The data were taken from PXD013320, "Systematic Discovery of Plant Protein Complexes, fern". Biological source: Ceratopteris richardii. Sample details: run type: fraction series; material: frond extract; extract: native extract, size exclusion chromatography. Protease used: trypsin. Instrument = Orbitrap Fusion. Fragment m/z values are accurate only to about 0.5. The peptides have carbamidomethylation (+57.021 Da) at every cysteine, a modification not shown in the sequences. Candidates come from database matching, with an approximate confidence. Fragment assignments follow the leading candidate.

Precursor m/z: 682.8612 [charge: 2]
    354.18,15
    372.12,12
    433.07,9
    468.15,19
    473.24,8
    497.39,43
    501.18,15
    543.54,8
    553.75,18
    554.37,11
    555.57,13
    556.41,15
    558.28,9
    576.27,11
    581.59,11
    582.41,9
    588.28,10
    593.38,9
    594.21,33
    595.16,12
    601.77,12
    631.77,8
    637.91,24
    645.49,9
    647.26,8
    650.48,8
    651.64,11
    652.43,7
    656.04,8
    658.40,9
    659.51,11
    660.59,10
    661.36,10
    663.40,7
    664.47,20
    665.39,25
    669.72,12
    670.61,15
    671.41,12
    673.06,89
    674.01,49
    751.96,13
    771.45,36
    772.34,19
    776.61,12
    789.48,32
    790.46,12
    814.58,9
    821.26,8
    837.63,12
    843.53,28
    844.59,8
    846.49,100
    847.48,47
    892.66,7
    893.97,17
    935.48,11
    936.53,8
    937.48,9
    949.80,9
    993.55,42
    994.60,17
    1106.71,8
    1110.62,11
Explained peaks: 593.38 is y5, 789.48 is y7, 846.49 is y8, 993.55 is y9, 497.39 is y9++, 1106.71 is y10, 372.12 is b3, 576.27 is b5, 354.18 is b3-H2O, 501.18 is b4-H2O, 558.28 is b5-H2O, 790.46 is y7 isotope, 847.48 is y8 isotope, 994.60 is y9 isotope
Assignment: EEIFGPVM(+15.99)SVLK
ID confidence: almost certain
Other contenders: n/a
Matched intensity: 33%; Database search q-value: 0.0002; Source protein: Aldehyde dehydrogenase domain-containing protein (KP509_24G037200, A0A8T2RW41); Species: Ceratopteris richardii; Measured neutral mass: 1363.708 Da